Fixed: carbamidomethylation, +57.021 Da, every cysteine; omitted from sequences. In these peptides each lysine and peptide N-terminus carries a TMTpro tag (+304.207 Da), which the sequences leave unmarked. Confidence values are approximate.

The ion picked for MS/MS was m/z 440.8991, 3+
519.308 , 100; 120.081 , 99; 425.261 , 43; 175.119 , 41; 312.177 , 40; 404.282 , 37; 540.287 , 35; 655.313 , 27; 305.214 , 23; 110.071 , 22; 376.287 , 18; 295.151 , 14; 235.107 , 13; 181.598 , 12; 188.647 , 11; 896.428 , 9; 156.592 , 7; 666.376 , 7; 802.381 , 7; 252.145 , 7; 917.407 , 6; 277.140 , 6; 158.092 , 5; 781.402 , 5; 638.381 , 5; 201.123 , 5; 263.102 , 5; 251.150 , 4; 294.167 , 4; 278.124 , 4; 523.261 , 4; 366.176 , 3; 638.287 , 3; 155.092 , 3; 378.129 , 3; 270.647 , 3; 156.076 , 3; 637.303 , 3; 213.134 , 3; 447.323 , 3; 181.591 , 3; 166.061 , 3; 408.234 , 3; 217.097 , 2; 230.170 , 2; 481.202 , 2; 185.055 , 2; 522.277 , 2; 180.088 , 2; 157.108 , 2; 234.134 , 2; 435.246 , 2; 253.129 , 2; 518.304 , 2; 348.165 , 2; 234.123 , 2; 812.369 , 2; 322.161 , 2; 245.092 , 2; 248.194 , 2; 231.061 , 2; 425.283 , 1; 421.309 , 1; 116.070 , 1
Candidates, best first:
#1 VDFDDIHR 99%
Mods: only the fixed ones
Formula: C52[13C]7H90N14[15N]2O18
Calculated monoisotopic mass: 1319.6795 Da
Precursor mass error: -3.0 ppm
Explained intensity: 87%
Cleavages seen: 7 of 7
Precursor neutral mass: 1319.675 Da
Order not shown by the fragments: none
Identified fragments: {"H immonium": 110.071, "F immonium": 120.081, "y2^2": 156.592, "y1-18": 157.108, "y1-17": 158.092, "y1": 175.119, "y3^2": 213.134, "internal-DD": 231.061, "internal-DF-28": 235.107, "internal-IH": 251.150, "internal-DF": 263.102, "y4^2": 270.647, "y2-18": 294.167, "y2-17": 295.151, "cleaved tag": 305.214, "y2": 312.177, "internal-DIH": 366.176, "a1": 376.287, "internal-DFD": 378.129, "b1": 404.282, "y3-17": 408.234, "y3": 425.261, "internal-DDIH": 481.202, "b2": 519.308, "y4-18": 522.277, "y4-17": 523.261, "y4": 540.287, "y5-18": 637.303, "y5-17": 638.287, "a3": 638.381, "y5": 655.313, "b3": 666.376, "b4": 781.402, "y6": 802.381, "b5": 896.428, "y7": 917.407}

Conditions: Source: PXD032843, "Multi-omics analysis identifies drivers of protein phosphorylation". The sample comes from Mus musculus. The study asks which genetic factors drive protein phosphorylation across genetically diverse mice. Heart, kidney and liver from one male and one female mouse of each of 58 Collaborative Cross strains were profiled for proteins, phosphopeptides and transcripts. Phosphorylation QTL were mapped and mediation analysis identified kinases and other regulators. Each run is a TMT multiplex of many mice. The sample: strain: Collaborative Cross strains (mixed in multiplex); material: heart; treatment: fasted 6 hours; extract: Fe-NTA phosphopeptide enrichment; multiplexed samples: male and female mice of 58 Collaborative Cross strains plus pooled reference. Cleaved with trypsin. Fragmentation = HCD.